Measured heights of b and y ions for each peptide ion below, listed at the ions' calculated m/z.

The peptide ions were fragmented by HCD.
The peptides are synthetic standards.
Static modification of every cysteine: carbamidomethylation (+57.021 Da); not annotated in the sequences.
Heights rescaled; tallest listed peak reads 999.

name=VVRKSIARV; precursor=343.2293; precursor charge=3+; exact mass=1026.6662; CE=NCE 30
[464.8062,999] = y8^2+
[415.2720,849] = y7^2+
[345.2245,260] = y3
[458.3085,80] = y4
[483.3402,80] = b4
[545.3406,80] = y5
[673.4355,70] = y6
[285.6897,60] = b5^2+
[199.1441,20] = b2
[337.2214,20] = y6^2+
[455.8009,20] = b8^2+
[570.3722,20] = b5
$$$$

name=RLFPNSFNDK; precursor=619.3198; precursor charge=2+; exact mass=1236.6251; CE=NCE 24
[1091.5269,999] = b9
[417.2609,539] = b3
[976.4999,400] = b8
[862.4570,360] = b7
[147.1128,350] = y1
[262.1397,340] = y2
[821.3788,300] = y7
[715.3886,230] = b6
[376.1827,210] = y3
[628.3566,130] = b5
[270.1924,90] = b2
[1081.5312,80] = y9
[523.2511,70] = y4
$$$$

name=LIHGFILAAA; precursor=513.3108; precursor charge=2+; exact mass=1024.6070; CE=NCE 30
[865.5294,999] = b8
[161.0921,929] = y2
[681.4083,819] = b6
[794.4923,799] = b7
[568.3242,430] = b5
[232.1292,140] = y3
[364.2343,120] = b3
[227.1754,100] = b2
[397.7498,90] = b7^2+
[421.2558,80] = b4
[936.5665,80] = b9
[433.2683,70] = b8^2+
[341.2078,40] = b6^2+
[345.2133,20] = y4
[468.7869,20] = b9^2+
$$$$

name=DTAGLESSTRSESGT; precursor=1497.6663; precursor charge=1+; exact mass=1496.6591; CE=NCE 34
[1382.6394,999] = y14
[911.4065,589] = y9
[1018.4800,200] = b10
[1234.5546,200] = b12
[345.1405,130] = b4
[587.2672,120] = b6
[458.2245,110] = b5
[1281.5917,110] = y13
[737.3424,90] = y7
[824.3745,80] = y8
[1378.6080,80] = b14
[636.2947,70] = y6
[674.2991,50] = b7
[1040.4491,50] = y10
[1105.5120,50] = b11
[1210.5546,50] = y12
[1153.5331,40] = y11
[1321.5867,40] = b13
[761.3312,30] = b8
[217.0819,20] = b2
[288.1190,20] = b3
[480.1936,20] = y5
$$$$

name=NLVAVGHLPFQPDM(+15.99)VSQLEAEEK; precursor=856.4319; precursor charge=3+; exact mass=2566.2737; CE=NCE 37
[228.1343,999] = b2
[327.2027,639] = b3
[933.4524,579] = y8
[476.2351,490] = y4
[691.3886,490] = b7
[804.4727,490] = b8
[147.1128,290] = y1
[1032.5208,280] = y9
[398.2398,260] = b4
[718.3618,260] = y6
[605.2777,250] = y5
[276.1554,210] = y2
[1176.6523,160] = b11
[1048.5939,150] = b10
[405.1980,120] = y3
[696.3216,120] = y12^2+
[497.3082,110] = b5
[846.4203,110] = y7
[1391.6359,110] = y12
[1294.5831,70] = y11
[402.7400,50] = b8^2+
$$$$

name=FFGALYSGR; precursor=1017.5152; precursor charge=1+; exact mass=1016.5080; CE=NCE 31
[423.2027,999] = b4
[175.1190,749] = y1
[536.2867,559] = b5
[352.1656,549] = b3
[723.3784,320] = y7
[482.2358,290] = y4
[699.3501,260] = b6
[232.1404,230] = y2
[319.1725,230] = y3
$$$$

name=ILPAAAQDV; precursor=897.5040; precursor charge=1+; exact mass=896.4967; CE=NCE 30
[671.3359,999] = y7
[227.1754,160] = b2
[466.3024,160] = b5
[361.1718,140] = y3
[537.3395,110] = b6
[324.2282,90] = b3
[395.2653,80] = b4
[503.2460,60] = y5
[118.0863,40] = y1
$$$$

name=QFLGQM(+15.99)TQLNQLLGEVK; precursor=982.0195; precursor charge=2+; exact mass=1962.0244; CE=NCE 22
[432.2453,999] = y4
[844.4560,692] = y15^2+
[900.5149,500] = y8
[246.1812,384] = y2
[545.3293,384] = y5
[1013.5990,384] = y9
[389.2183,307] = b3
[1242.7052,307] = y11
[787.9140,269] = y14^2+
[658.4134,230] = y6
[1141.6576,230] = y10
[1389.7406,230] = y12
[1574.8207,230] = y14
[147.1128,192] = y1
[276.1343,192] = b2
[786.4720,154] = y7
[375.2238,115] = y3
[574.2984,115] = b5
[759.4033,115] = y13^2+
[1531.7937,115] = b13
[446.2398,77] = b4
[721.3338,77] = b6
[822.3815,77] = b7
[917.9902,77] = y16^2+
[1063.5240,77] = b9
[1418.7097,77] = b12
[1687.9048,77] = y15
[1177.5670,38] = b10
[1305.6256,38] = b11
[1517.7992,38] = y13
[1717.8578,38] = b15
$$$$

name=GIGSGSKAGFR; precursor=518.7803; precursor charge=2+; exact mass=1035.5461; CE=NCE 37
[866.4479,999] = y9
[433.7276,589] = y9^2+
[450.2459,400] = y4
[722.3944,320] = y7
[171.1128,310] = b2
[405.2169,250] = y8^2+
[379.2088,170] = y3
[809.4265,170] = y8
[578.3409,160] = y5
[665.3729,140] = y6
[361.7008,130] = y7^2+
[175.1190,120] = y1
[228.1343,110] = b3
[490.2696,80] = y10^2+
[289.6741,40] = y5^2+
[333.1901,40] = y6^2+
[315.1663,20] = b4
[322.1874,20] = y2
$$$$

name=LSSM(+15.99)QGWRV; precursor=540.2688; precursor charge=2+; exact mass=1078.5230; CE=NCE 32
[645.3467,999] = y5
[517.2881,939] = y4
[966.4462,759] = y8
[879.4141,629] = y7
[201.1234,280] = b2
[792.3821,270] = y6
[274.1874,240] = y2
[460.2667,200] = y3
[396.6947,150] = y6^2+
[440.2107,140] = y7^2+
[118.0863,80] = y1
[483.7267,60] = y8^2+
[288.1554,30] = b3
[435.1908,30] = b4
[481.7293,30] = b8^2+
[323.1770,20] = y5^2+
$$$$